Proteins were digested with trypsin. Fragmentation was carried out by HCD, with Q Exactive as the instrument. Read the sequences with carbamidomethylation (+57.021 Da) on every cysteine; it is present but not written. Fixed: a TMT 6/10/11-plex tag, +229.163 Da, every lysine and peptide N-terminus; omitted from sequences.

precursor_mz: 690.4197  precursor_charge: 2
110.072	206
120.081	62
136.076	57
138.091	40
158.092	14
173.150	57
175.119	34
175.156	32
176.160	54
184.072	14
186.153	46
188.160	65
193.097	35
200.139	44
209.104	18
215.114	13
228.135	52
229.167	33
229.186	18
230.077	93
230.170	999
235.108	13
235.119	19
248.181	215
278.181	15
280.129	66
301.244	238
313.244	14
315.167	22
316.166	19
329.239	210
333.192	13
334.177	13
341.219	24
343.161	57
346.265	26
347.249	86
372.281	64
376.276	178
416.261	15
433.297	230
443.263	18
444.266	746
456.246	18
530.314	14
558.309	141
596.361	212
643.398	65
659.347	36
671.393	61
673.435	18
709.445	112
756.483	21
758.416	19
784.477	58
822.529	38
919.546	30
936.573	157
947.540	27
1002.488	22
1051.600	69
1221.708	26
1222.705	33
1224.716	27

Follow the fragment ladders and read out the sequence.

Precursor record: m/z 690.4197 | charge 2+ | neutral mass 1378.825 Da.

From the C-terminus, the y series, with water plus one proton (19.018) as its origin:
y1 376.276: +357.258 = K(+229.16)
y2 433.297: +57.021 = G
y3 596.361: +163.064 = Y
y4 709.445: +113.084 = L/I
y5 822.529: +113.084 = L/I
y6 936.573: +114.044 = N
y7 1051.600: +115.027 = possibly D
From the final y ion to the whole peptide (MH+): 328.23 = V with the terminal +229.16

b series, reading in from the N-terminus, initial value a proton (1.007):
b1 329.239: +328.232 = V with the terminal +229.16
b2 444.266: +115.027 = possibly D
b3 558.309: +114.043 = N
b4 671.393: +113.084 = L/I
b5 784.477: +113.084 = L/I
b6 947.540: +163.063 = Y
The last b ion falls 414.28 short of MH+ minus water, which corresponds to tentatively G + K(+229.16), order unknown

Sequence with mass gaps: V<gap 115.027>NLLYGK. Mass does not tell L from I, so L stands for either.

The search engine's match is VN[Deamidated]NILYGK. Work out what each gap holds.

115.027: N[Deamidated], 115.027 by calculation
Total: 1378.823 Da calculated, 1378.825 Da from the precursor.

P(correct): 0.99
Peak labels:
136.076,imm(Y)
200.139,int. NI-CO
228.135,int. NI
230.077,int. N[Deamidated]N
230.170,whole tag
301.244,a1
329.239,b1
334.177,int. LYG
341.219,int. NIL
343.161,int. N[Deamidated]NI
376.276,y1
433.297,y2
444.266,b2
456.246,int. N[Deamidated]NIL
530.314,a3
558.309,b3
596.361,y3
643.398,a4
671.393,b4
709.445,y4
756.483,a5
784.477,b5
822.529,y5
919.546,y6-NH3
936.573,y6
947.540,b6
1051.600,y7